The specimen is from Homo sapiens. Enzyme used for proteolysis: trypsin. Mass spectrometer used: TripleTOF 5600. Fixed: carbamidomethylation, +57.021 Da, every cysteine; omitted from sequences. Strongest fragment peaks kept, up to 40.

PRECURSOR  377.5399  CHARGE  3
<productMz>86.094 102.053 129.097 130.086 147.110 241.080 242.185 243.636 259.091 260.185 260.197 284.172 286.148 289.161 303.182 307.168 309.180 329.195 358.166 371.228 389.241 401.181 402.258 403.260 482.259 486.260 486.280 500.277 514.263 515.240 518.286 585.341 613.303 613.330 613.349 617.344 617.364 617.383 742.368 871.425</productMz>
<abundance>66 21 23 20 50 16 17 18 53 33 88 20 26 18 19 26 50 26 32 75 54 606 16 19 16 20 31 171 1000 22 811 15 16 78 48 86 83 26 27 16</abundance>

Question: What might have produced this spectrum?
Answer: REDLVEEIK
How sure: 0.99

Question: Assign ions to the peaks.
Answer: 147.110: y1; 260.197: y2; 389.241: y3; 518.286: y4; 617.344: y5; 309.180: y5 2+; 286.148: b2; 401.181: b3; 514.263: b4; 613.330: b5; 307.168: b5 2+; 742.368: b6; 871.425: b7; 130.086: y1-NH3; 242.185: y2-H2O; 371.228: y3-H2O; 500.277: y4-H2O; 585.341: a5; 259.091: internal EE; 86.094: imm. L/I

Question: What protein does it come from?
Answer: Histidine--tRNA ligase, cytoplasmic (HARS1, P12081), residues 491 to 499.